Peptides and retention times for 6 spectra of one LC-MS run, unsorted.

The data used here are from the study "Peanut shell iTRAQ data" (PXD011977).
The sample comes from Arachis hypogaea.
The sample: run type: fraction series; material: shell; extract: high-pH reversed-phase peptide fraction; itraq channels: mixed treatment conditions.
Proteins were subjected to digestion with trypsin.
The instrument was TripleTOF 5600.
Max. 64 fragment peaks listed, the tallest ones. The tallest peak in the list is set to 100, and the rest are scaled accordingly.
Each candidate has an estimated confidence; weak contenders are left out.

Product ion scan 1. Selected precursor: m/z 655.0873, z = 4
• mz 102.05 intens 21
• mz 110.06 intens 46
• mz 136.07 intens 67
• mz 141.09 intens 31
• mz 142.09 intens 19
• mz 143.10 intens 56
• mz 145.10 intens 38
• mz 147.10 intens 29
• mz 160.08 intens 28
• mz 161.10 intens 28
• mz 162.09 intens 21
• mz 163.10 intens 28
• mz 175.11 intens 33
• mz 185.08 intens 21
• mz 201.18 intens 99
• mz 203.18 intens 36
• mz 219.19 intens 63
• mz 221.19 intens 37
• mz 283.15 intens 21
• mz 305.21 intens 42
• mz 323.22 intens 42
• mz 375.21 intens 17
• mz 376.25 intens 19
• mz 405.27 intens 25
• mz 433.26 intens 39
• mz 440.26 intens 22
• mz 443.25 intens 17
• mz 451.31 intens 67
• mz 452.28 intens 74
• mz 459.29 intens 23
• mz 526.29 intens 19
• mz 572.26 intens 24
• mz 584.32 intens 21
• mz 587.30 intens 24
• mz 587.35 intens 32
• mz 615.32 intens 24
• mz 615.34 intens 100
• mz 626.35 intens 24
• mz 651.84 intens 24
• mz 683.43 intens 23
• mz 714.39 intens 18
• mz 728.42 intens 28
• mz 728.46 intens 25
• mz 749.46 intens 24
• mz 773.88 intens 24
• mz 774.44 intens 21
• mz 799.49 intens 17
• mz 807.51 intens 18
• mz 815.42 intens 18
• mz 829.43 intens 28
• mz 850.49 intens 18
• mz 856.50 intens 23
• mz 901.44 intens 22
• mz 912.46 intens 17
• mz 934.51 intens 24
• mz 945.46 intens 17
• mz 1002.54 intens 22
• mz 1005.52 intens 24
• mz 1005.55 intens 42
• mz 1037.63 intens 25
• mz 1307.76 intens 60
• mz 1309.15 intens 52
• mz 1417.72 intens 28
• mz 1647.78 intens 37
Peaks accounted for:
451.31 → y1
452.28 → b1
587.35 → a2
615.34 → b2
651.84 → y9++
728.42 → b3
773.88 → y11++
850.49 → y5
856.50 → b5
945.46 → y15++
1309.15 → precursor++
1417.72 → y10
1647.78 → y12
Peptide call: (itraq8)-FYIAGNTEDEHGEGGREK(itraq8), probability 99%
RT: 11.9 min

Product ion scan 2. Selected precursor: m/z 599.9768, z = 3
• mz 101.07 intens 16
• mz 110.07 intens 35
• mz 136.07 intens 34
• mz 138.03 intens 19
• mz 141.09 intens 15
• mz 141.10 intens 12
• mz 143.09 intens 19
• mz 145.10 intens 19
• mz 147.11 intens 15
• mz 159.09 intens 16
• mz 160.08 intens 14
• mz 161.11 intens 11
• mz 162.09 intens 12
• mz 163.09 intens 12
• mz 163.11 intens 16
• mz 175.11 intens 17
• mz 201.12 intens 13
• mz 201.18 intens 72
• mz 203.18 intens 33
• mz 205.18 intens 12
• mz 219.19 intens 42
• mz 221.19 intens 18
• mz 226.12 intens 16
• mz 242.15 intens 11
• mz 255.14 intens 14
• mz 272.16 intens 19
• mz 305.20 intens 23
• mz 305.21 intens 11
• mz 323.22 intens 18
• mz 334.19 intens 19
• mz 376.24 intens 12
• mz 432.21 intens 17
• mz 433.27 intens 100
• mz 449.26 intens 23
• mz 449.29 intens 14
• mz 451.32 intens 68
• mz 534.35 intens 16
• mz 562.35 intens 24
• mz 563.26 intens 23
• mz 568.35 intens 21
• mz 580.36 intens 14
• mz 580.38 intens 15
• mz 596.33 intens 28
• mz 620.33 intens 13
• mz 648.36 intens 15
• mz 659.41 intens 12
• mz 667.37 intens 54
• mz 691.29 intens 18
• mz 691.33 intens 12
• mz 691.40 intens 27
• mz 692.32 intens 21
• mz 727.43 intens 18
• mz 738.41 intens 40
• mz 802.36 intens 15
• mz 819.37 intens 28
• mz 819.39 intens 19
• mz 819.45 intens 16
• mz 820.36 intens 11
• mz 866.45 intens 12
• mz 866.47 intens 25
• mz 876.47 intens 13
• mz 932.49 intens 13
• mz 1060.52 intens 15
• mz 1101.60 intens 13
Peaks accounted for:
255.14 → y2-NH3
305.21 → whole tag
433.27 → b1
596.33 → b2
667.37 → b3
691.29 → y5
738.41 → b4
819.37 → y6
866.47 → b5
1060.52 → y8
Peptide call: (itraq8)-QYAAQLQQMC(cam)PR, probability 99%
Looks chimeric with: (itraq8)-SGIEQGPQIDSEQFEK(itraq8) (4+, m/z 600.82): b3 562.35, y3 727.43, b5 819.45, b6 876.47
RT: 18.0 min

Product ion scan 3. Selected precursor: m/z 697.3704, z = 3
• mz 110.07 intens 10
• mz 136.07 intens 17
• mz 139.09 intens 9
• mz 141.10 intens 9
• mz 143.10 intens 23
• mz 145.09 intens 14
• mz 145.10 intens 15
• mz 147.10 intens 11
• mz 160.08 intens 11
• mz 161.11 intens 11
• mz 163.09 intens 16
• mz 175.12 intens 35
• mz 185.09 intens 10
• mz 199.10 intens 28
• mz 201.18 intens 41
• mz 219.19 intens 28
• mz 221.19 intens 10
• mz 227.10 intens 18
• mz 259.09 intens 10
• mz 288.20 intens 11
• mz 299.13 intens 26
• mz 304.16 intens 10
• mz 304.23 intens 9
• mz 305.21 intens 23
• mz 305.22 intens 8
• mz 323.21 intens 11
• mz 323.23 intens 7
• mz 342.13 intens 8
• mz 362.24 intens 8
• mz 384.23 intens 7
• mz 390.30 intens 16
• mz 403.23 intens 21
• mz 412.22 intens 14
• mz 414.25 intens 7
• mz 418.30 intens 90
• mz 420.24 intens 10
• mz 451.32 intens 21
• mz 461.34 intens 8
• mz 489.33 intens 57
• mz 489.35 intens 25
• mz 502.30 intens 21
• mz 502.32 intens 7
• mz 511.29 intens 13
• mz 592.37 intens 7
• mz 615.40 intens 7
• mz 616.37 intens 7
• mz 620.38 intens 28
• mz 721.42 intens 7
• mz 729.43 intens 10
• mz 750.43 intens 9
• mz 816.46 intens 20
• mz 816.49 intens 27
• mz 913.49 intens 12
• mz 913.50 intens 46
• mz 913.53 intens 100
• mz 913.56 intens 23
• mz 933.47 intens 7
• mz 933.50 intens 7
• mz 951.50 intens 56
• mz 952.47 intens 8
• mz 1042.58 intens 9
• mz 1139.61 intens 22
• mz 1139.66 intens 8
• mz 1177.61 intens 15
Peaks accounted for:
299.13 → internal PSN
304.16 → y2
390.30 → a1
403.23 → y3
412.22 → internal PSNL
418.30 → b1
461.34 → a2
489.33 → b2
502.30 → y4
511.29 → internal PSNLV
592.37 → a3
620.38 → b3
729.43 → y6
816.46 → y7
913.50 → y8
933.47 → b6-H2O
1139.61 → y10
Peptide call: (itraq8)-IAMESDPEPSNLVVER, probability 99%
RT: 23.6 min

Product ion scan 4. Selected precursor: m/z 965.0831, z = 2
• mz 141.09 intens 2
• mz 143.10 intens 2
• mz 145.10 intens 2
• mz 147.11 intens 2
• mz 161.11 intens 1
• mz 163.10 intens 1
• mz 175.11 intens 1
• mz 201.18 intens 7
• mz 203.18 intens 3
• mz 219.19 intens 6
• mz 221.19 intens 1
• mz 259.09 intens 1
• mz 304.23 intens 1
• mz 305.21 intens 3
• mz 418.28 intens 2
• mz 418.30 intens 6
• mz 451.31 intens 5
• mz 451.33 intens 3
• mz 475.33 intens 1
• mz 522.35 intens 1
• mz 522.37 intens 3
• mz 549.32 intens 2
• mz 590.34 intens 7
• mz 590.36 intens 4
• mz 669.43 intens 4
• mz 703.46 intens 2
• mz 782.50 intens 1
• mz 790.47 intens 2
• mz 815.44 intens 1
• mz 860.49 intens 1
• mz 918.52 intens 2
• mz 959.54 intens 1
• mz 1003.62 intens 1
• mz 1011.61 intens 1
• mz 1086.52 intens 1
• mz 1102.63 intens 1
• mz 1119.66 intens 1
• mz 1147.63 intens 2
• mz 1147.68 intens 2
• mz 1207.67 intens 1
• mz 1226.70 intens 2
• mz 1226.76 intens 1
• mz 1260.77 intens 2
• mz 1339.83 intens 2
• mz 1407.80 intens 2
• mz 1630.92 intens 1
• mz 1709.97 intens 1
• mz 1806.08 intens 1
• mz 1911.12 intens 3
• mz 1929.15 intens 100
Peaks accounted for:
418.30 → b1
451.31 → y1
475.33 → b2
522.35 → y2
590.34 → b3
669.43 → y3
782.50 → y4
790.47 → b5
918.52 → b6
1011.61 → y6
1147.63 → b8
1226.70 → y8
1407.80 → b10
Peptide call: (itraq8)-LGDLSQTQIFAK(itraq8), probability 99%
RT: 31.9 min

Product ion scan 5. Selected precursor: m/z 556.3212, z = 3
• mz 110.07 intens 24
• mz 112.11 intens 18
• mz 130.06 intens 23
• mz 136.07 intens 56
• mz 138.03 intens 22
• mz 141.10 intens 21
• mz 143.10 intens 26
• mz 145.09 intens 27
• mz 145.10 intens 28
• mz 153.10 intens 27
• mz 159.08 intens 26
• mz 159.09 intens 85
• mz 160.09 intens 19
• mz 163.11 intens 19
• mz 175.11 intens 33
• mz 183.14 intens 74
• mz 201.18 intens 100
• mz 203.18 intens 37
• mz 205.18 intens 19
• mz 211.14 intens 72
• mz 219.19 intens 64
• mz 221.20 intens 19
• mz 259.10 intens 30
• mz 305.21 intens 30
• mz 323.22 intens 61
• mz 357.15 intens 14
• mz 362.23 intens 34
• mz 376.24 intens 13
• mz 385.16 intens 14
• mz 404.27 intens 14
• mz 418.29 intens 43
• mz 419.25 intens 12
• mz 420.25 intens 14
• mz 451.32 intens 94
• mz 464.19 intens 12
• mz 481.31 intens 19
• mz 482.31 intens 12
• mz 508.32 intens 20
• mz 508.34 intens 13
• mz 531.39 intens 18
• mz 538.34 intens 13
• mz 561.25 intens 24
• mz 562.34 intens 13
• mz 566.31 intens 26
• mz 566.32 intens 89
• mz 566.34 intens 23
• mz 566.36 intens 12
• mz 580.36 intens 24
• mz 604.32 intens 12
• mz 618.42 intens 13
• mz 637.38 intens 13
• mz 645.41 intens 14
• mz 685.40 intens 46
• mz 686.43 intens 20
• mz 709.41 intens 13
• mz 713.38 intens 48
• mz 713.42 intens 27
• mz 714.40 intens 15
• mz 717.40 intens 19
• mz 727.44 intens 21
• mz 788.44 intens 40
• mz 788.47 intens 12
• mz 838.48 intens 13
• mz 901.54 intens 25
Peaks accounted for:
305.21 → whole tag
419.25 → y4-H2O++
451.32 → y1
481.31 → a2
562.34 → y2-H2O
566.32 → b3
580.36 → y2
685.40 → a4
709.41 → y3-H2O
713.38 → b4
727.44 → y3
Peptide call: (itraq8)-GFGFVQFEK(itraq8), probability 95%
RT: 30.6 min

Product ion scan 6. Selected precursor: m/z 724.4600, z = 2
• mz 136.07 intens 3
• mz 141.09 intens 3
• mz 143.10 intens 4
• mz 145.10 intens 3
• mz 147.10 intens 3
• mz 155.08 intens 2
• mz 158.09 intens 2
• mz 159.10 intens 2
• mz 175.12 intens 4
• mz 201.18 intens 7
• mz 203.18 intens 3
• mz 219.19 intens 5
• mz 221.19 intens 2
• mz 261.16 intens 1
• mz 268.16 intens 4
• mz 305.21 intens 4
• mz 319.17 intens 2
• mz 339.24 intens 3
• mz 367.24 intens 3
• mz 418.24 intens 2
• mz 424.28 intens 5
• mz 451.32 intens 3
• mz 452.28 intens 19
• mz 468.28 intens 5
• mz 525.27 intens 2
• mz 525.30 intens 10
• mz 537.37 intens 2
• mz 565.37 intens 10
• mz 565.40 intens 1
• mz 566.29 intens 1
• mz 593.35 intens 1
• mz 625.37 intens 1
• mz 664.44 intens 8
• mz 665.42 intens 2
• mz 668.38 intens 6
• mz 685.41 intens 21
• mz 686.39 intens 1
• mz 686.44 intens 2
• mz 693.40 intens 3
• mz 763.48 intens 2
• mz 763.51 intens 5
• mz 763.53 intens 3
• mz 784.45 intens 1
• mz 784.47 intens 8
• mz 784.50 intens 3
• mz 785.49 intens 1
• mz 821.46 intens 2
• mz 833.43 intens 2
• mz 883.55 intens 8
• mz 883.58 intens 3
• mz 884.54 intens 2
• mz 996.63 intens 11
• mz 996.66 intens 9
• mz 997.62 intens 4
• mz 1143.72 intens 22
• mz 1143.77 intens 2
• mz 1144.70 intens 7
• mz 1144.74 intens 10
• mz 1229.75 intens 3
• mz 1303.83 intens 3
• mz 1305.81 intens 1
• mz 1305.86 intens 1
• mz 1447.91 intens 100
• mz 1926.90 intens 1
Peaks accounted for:
319.17 → y3
367.24 → internal VPGL
418.24 → y4
424.28 → a1
452.28 → b1
537.37 → a2
565.37 → b2
664.44 → b3
668.38 → y7-NH3
685.41 → y7
763.51 → b4
784.47 → y8
883.55 → y9
996.63 → y10
1447.91 → precursor
Peptide call: (itraq8)-FLVVPGLVSGR, probability 99%
RT: 40.5 min